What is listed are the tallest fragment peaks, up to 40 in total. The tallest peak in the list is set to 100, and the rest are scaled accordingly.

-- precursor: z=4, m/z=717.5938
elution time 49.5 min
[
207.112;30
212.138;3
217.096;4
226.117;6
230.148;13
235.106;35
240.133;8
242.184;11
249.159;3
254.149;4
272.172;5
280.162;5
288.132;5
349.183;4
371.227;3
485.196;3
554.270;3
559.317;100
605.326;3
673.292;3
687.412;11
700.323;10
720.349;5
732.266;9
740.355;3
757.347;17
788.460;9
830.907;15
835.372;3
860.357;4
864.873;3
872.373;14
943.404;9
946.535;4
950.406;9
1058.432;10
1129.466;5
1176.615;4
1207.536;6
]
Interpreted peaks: y5 559.317, b2 235.106, a2 207.112, y16²⁺ 830.907, internal-TK 230.148, internal-IK 242.184, y6 687.412, y7 788.460, b8 950.406, b10 1207.536, internal-PQ 226.117, b6 720.349, y5²⁺ 280.162, y3 349.183, b2-H2O 217.096, y11 1176.615, y9 946.535, internal-IKE 371.227, b7 835.372, b5 605.326, internal-PQSGD 485.196, y16³⁺ 554.270, internal-TK-H2O 212.138
Assignment: AYIKEDDDEKPQSGDETSATKPLSSR [0.90]
Monoisotopic mass: 2866.3468 Da
Intensity explained: 72%
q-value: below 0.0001
Measured neutral mass: 2866.346 Da
Residues whose order the peaks leave open: A1-Y2, I3-E5, E9-K10, P11-D15, E16-T17, S18-A19, P22-L23, S24-R26

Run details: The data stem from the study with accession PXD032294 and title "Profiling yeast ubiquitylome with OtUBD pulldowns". This sample is of Saccharomyces cerevisiae origin. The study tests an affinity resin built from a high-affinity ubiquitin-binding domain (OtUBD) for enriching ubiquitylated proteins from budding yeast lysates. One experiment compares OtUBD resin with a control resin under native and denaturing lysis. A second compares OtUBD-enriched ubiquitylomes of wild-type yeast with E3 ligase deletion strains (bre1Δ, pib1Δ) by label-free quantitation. Sample conditions: material: whole cell lysate, affinity pulldown eluate; medium: YPD; time: mid-exponential phase. The peptides come from proteins digested with trypsin. Tandem mass spectra were obtained on Q Exactive.